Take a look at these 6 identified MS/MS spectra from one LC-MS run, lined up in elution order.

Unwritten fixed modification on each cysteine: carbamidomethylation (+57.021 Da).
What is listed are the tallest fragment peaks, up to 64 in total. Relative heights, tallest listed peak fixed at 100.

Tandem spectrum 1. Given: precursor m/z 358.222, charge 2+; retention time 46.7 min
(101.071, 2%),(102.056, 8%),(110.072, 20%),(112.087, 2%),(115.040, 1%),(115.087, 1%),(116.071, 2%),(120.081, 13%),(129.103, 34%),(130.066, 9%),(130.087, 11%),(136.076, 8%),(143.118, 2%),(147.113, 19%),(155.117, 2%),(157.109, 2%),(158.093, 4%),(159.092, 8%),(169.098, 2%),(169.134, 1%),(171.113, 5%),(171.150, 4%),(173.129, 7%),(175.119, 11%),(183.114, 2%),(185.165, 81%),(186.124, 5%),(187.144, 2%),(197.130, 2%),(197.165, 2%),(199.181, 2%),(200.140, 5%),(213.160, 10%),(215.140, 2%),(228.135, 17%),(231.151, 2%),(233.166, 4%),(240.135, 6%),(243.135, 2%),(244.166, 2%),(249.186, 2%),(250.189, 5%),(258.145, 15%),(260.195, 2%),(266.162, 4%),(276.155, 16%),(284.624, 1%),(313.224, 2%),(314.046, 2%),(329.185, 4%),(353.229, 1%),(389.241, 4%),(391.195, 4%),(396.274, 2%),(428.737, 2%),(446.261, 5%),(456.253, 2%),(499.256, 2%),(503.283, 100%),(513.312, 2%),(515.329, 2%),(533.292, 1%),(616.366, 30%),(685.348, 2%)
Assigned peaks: [(147.113, "y1"), (276.155, "y2"), (389.241, "y3"), (446.261, "y4"), (503.283, "y5"), (616.366, "y6"), (213.160, "b2"), (129.103, "y1-H2O"), (130.087, "y1-NH3"), (258.145, "y2-H2O"), (185.165, "a2"), (143.118, "internal IG-CO"), (171.113, "internal IG"), (215.140, "internal LE-CO"), (228.135, "internal IGG"), (243.135, "internal LE"), (102.056, "E immonium")]
Best match: VIGGLEK
Posterior probability: 0.98

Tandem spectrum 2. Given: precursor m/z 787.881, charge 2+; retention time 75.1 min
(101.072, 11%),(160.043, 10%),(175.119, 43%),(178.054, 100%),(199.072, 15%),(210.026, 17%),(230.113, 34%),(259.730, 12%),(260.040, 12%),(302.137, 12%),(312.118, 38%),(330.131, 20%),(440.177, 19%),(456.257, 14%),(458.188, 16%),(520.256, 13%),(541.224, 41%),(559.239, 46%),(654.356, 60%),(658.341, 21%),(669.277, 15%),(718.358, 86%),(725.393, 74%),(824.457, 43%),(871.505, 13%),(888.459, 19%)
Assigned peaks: [(175.119, "y1"), (520.256, "y4"), (718.358, "y6"), (888.459, "y8"), (330.131, "b3"), (458.188, "b4"), (559.239, "b5"), (456.257, "y4-CH4SO"), (654.356, "y6-CH4SO"), (725.393, "y7-CH4SO"), (312.118, "b3-H2O"), (440.177, "b4-H2O"), (541.224, "b5-H2O"), (669.277, "b6-H2O"), (302.137, "a3"), (230.113, "internal TQ"), (101.072, "Q immonium")]
Best match: [+42.0106]-ADTQTQVAPTPTM[+15.9949]R
Posterior probability: 0.99

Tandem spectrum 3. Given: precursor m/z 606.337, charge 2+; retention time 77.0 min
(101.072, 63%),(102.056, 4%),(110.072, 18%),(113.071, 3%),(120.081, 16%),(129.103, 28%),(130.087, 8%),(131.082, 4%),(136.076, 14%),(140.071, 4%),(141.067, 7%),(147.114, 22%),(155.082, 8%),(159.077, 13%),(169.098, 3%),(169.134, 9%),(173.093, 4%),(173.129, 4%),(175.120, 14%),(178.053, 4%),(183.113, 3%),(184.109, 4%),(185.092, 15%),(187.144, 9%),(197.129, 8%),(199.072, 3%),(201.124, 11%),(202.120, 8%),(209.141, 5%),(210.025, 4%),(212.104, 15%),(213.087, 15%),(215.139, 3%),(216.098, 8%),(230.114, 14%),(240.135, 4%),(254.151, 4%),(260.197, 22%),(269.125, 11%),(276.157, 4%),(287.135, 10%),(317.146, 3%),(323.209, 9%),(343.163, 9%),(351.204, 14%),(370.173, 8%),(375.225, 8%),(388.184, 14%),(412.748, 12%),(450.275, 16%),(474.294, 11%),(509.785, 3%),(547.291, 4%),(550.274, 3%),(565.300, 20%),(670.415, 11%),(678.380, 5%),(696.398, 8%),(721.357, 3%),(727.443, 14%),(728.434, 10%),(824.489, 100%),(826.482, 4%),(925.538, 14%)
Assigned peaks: [(147.114, "y1"), (260.197, "y2"), (375.225, "y3"), (474.294, "y4"), (670.415, "y6"), (727.443, "y7"), (824.489, "y8"), (412.748, "y8 2+"), (925.538, "y9"), (159.077, "b2"), (287.135, "b3"), (388.184, "b4"), (129.103, "y1-H2O"), (130.087, "y1-NH3"), (141.067, "b2-H2O"), (269.125, "b3-H2O"), (370.173, "b4-H2O"), (721.357, "b8-NH3"), (131.082, "a2"), (254.151, "internal GPV"), (317.146, "internal SQT"), (351.204, "internal PGPV"), (450.275, "internal PGPVV"), (565.300, "internal PGPVVD"), (101.072, "Q immonium")]
Best match: ASQTPGPVVDLK
Posterior probability: 0.99

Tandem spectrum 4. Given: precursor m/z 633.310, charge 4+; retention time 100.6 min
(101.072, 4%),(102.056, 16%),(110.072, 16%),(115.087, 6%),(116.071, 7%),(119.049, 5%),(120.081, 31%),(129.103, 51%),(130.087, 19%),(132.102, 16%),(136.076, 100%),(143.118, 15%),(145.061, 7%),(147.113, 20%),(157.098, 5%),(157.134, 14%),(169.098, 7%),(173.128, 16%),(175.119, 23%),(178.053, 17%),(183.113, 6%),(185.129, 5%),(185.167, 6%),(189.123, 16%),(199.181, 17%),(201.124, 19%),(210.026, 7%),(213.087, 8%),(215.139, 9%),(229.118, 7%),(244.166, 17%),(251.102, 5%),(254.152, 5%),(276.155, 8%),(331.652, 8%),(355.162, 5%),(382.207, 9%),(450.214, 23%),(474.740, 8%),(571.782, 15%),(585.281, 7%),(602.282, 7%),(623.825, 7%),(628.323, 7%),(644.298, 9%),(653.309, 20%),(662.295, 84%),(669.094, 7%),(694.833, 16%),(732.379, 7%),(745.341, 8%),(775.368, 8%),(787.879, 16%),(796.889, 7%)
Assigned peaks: [(175.119, "y1"), (450.214, "y4"), (662.295, "y6"), (331.652, "y6 2+"), (775.368, "y7"), (694.833, "y12 2+"), (571.782, "b11 2+"), (653.309, "b12 2+"), (796.889, "b15 2+"), (183.113, "b2-NH3"), (787.879, "b15-H2O 2+"), (145.061, "internal SG"), (173.128, "internal TV-CO"), (201.124, "internal TV"), (213.087, "internal PD"), (251.102, "internal SY"), (136.076, "Y immonium")]
Best match: KANIRDNGDGTYTVSYLPDMSGR
Posterior probability: 0.90

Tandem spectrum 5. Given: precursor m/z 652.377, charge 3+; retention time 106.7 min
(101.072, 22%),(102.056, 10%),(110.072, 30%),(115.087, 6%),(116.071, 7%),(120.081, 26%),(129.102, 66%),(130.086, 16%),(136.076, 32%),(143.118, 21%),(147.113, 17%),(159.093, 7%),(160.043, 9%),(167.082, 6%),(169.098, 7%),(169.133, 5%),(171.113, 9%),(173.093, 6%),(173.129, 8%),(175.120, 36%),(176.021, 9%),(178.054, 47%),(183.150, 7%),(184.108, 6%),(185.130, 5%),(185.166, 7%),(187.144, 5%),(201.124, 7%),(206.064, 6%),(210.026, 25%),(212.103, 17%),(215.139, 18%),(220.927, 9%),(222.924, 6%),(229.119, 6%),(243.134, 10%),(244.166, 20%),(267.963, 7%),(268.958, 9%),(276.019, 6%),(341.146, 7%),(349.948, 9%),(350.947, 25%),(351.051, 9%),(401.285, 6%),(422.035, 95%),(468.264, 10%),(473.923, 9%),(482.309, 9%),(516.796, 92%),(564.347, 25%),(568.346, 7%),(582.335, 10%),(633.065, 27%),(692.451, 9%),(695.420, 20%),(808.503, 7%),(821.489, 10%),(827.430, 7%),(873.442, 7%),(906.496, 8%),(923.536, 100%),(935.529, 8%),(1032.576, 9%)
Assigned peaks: [(175.120, "y1"), (401.285, "y3"), (564.347, "y4"), (692.451, "y5"), (821.489, "y6"), (935.529, "y7"), (468.264, "y7 2+"), (1032.576, "y8"), (516.796, "y8 2+"), (582.335, "b5"), (695.420, "b6"), (808.503, "b7"), (923.536, "b8"), (906.496, "b8-NH3"), (341.146, "internal PNE"), (101.072, "Q immonium"), (102.056, "E immonium"), (136.076, "Y immonium")]
Best match: RPQVTLLDPNEKYLLR
Posterior probability: 0.99

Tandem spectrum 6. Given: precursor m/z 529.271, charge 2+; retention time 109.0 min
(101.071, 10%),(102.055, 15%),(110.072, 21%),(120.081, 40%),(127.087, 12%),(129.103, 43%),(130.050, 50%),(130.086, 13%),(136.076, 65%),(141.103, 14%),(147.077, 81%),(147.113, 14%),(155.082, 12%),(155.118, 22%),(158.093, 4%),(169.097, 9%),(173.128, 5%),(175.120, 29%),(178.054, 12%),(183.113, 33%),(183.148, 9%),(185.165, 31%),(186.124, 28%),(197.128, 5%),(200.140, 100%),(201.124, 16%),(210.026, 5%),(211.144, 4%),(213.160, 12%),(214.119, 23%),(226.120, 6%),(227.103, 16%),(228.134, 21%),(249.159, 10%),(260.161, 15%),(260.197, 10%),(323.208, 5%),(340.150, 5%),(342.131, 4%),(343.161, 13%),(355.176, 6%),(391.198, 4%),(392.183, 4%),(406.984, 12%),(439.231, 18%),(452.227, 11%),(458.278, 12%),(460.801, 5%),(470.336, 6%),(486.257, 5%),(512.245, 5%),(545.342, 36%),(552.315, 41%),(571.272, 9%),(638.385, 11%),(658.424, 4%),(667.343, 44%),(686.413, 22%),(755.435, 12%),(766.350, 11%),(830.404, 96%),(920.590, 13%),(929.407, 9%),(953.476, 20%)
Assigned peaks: [(175.120, "y1"), (439.231, "y3"), (552.315, "y4"), (667.343, "y5"), (830.404, "y6"), (228.134, "b2"), (391.198, "b3"), (158.093, "y1-NH3"), (200.140, "a2"), (392.183, "internal LYD"), (136.076, "Y immonium")]
Best match: NLYDLYTR
Posterior probability: 0.99
Further peaks fit a co-eluting peptide: SAIDHAGNYIGISLR/3 at m/z 529.62, with y5 545.342, y6 658.424, b8 766.350, b9 929.407

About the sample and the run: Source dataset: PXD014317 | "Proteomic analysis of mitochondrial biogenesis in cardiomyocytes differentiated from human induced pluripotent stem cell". Organisms in this study: Homo sapiens and Mus musculus. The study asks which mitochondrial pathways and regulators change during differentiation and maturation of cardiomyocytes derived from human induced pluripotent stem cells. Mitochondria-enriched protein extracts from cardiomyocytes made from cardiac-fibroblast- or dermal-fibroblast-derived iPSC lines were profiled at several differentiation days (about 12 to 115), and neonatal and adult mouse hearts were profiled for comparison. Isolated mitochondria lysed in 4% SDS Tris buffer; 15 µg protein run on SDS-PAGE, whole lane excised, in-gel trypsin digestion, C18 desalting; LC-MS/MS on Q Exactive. Sample conditions: material: iPSC-derived cardiomyocytes; time: day 39 of differentiation; extract: mitochondria-enriched protein extract. The peptides come from proteins digested with trypsin. Measured on Q Exactive.